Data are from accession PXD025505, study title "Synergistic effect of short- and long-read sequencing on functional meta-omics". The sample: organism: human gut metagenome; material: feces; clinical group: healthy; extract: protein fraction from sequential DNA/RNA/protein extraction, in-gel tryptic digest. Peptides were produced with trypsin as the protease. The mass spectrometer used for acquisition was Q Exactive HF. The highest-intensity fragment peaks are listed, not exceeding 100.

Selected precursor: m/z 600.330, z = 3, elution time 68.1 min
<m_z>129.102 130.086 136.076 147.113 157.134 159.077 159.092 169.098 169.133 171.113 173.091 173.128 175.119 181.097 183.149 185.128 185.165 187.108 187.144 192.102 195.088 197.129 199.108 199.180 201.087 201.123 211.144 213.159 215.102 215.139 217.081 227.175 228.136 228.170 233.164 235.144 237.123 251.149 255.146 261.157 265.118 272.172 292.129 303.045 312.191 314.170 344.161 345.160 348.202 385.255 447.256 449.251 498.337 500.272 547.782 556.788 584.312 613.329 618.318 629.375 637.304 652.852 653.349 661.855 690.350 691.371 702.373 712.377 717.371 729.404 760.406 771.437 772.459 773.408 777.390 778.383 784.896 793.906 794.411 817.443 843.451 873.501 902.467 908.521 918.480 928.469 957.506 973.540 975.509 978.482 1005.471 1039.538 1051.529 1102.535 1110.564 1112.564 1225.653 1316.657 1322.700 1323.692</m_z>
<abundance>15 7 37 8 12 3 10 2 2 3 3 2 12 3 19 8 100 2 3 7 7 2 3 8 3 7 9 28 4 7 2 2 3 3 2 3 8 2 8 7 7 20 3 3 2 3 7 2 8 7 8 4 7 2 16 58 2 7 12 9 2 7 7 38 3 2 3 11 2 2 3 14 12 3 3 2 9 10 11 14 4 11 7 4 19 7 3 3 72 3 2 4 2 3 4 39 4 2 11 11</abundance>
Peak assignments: 185.165: a2; 975.509: y9; 556.788: y10^2; 1112.564: y10; 661.855: y12^2; 136.076: imm(Y); 213.159: b2; 272.172: y2; 183.149: int PI-CO; 918.480: y8; 547.782: y10-H2O^2; 817.443: y7; 175.119: y1; 712.377: y13^2; 1323.692: y12 M+1; 1322.700: y12; 794.411: y14^2 M+1; 793.906: y14^2; 629.375: y5; 784.896: y14-H2O^2; 211.144: int PI; 199.180: int LI-CO; 348.202: int PIH; 237.123: int YT-CO; 255.146: y2-NH3; 613.329: y11^2; 498.337: y4; 385.255: y3; 265.118: int YT; 195.088: int HG; 653.349: y12-NH3^2; 652.852: y12-H2O^2; 449.251: int TPIH; 843.451: y15^2; 1039.538: b10; 1225.653: y11; 760.406: y6; 171.113: int TP-CO; 181.097: int TP-H2O; 199.108: int TP; 159.077: int GT; 957.506: y9-H2O; 251.149: int IH; 312.191: int TPI; 227.175: int LI
Call: IVYTPIHGTGMMLIPR, 0.99
Modified residues: none
Formula: C82H135N21O20S2
Share of listed intensity explained: 72%
Cleavages seen: 15 of 15
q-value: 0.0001
Precursor neutral mass: 1797.968 Da
Order not fixed by the main ion series: none